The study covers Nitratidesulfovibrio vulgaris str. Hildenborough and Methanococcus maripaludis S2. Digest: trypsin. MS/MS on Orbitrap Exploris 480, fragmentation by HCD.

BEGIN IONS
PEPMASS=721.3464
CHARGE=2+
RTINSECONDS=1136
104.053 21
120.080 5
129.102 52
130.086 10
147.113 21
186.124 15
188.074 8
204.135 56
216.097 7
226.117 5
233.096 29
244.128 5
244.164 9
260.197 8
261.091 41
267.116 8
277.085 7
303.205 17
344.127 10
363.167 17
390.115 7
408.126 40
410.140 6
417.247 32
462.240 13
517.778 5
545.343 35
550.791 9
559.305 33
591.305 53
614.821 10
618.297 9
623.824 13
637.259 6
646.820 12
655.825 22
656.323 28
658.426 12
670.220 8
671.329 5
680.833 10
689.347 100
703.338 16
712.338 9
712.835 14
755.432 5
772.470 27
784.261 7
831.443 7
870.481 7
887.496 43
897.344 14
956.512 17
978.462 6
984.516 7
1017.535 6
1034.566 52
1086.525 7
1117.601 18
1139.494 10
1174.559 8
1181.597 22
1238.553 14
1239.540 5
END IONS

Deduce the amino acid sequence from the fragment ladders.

Given a precursor m/z of 721.3464 and a charge of 2+, the neutral mass equals 1440.678 Da.

y ladder as read from the C-terminus, with water plus a proton (19.018) as the base:
y1 147.113: +128.095 = K
y2 204.135: +57.022 = G
y3 303.205: +99.070 = V
y4 417.247: +114.042 = N
y5 545.343: +128.096 = K
y6 658.426: +113.083 = L/I
y7 772.470: +114.044 = N
y8 887.496: +115.026 = D
y9 1034.566: +147.070 = F
y10 1181.597: +147.031 = M(+15.99)
Gap between the last y ion and the whole peptide (MH+): 260.09 = a gap, perhaps E + M

Take a proton (1.007) as the start and read the b series from the N-terminus:
b2 261.091: +260.084 = a gap, perhaps E + M
b3 408.126: +147.035 = M(+15.99)
b5 670.220: +262.094 = a gap, perhaps D + F, or M + M
b6 784.261: +114.041 = N
b7 897.344: +113.083 = L/I
b9 1139.494: +242.150 = a gap, perhaps K + N
b10 1238.553: +99.059 = V
Whole peptide (MH+, less water) minus the last b ion: 185.12 = a gap, perhaps G + K

Partial sequence: [gap 260.084]M(ox)FDNLKNVGK. L is written for L/I.

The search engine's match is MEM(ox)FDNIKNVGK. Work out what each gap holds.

260.084 = ME (calculated 260.083)
Its calculated mass is 1440.674 Da, and the precursor gives 1440.678.

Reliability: near certain, 99%
Peak assignments: 689.347 is parent-CH4SO 2+, 204.135 is y2, 591.305 is y10 2+, 1034.566 is y9, 129.102 is y1-H2O, 887.496 is y8, 261.091 is b2, 408.126 is b3, 545.343 is y5, 559.305 is y10-CH4SO 2+, 417.247 is y4, 233.096 is a2, 656.323 is y11 2+ M+1, 772.470 is y7, 1181.597 is y10, 655.825 is y11 2+, 147.113 is y1, 104.053 is imm. M, 1117.601 is y10-CH4SO, 303.205 is y3, 186.124 is y2-H2O, 712.835 is parent-NH3 2+, 1238.553 is b10, 897.344 is b7, 623.824 is y11-CH4SO 2+, 646.820 is y11-H2O 2+, 658.426 is y6, 344.127 is b3-CH4SO, 1139.494 is b9, 130.086 is y1-NH3, 712.338 is parent-H2O 2+, 1174.559 is b10-CH4SO, 670.220 is b5, 784.261 is b6, 390.115 is b3-H2O, 277.085 is internal EM(ox), 1017.535 is y9-NH3, 410.140 is internal M(ox)FD, 120.080 is imm. F